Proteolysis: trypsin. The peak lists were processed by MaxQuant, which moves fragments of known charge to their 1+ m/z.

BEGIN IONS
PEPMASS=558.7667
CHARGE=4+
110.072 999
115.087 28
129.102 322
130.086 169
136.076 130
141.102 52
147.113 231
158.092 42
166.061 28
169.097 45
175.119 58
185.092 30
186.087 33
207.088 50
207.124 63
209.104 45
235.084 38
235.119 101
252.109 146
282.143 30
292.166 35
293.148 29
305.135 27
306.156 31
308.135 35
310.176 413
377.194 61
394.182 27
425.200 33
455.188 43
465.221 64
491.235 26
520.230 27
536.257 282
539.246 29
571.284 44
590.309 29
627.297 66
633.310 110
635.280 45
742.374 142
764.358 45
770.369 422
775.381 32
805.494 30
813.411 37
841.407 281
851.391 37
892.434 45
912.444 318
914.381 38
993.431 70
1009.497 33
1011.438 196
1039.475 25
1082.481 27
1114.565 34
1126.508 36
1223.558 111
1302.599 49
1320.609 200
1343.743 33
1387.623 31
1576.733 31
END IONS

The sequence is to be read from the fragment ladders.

Precursor m/z = 558.7667, charge = 4+, neutral mass = 2231.038 Da.

The y ladder begins at 19.018 (water plus a proton) and is read from the C-terminus:
y1 147.113: +128.095 = K
y2 310.176: +163.063 = Y
y3 425.200: +115.024 = D
y5 627.297: +202.097 = a gap that may be A + M, or T + T (this step gives no order)
y6 764.358: +137.061 = H
y7 851.391: +87.033 = S
y9 1039.475: +188.084 = a gap that may be S + T (this step gives no order)
y10 1126.508: +87.033 = S
y11 1223.558: +97.050 = P
y12 1320.609: +97.051 = P
From the end of the y ladder to the whole peptide (MH+): 911.44 = an open gap

b series (read from the N-terminus; start 1.007, a proton):
b2 252.109: +251.102 = a gap that may be H + N (this step gives no order)
b4 394.182: +142.073 = a mass that would fit A + A
b5 465.221: +71.039 = A
b6 536.257: +71.036 = A
b7 633.310: +97.053 = P
b8 770.369: +137.059 = H
b9 841.407: +71.038 = A
b10 912.444: +71.037 = A
b11 1009.497: +97.053 = P

Putting the steps together: <251.102><142.073>AAPHAAPPS<188.084>SH<202.097>DYK. This is not a full sequence.

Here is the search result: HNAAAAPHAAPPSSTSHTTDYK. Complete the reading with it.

251.102 Da is HN, whose residues add up to 251.102.
142.073 Da is AA, whose residues add up to 142.074.
188.084 Da is ST, whose residues add up to 188.080.
202.097 Da is TT, whose residues add up to 202.095.
The peptide's calculated mass is 2231.036 Da.

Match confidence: 0.99
Peaks accounted for: y(1) at 147.11; y(2) at 310.18; y(3) at 425.20; y(5) at 627.30; y(6) at 764.36; y(7) at 851.39; y(9) at 1039.48; y(10) at 1126.51; y(11) at 1223.56; y(12) at 1320.61; b(2) at 252.11; b(4) at 394.18; b(5) at 465.22; b(6) at 536.26; b(7) at 633.31; b(8) at 770.37; b(9) at 841.41; b(10) at 912.44; b(11) at 1009.50; y(1)-H2O at 129.10; y(1)-NH3 at 130.09; y(2)-H2O at 292.17; y(2)-NH3 at 293.15; y(12)-H2O at 1302.60; b(2)-NH3 at 235.08; b(3)-H2O at 305.14; a(8) at 742.37; a(9) at 813.41; int. AP-CO at 141.10; int. NA-CO at 158.09; int. AP at 169.10; int. PS at 185.09; int. NA at 186.09; int. PH-CO at 207.12; int. HA at 209.10; int. PH at 235.12; int. PPS at 282.14; int. APH at 306.16; int. AAPH at 377.19; int. HTTD at 455.19; Imm-H at 110.07; Imm-Y at 136.08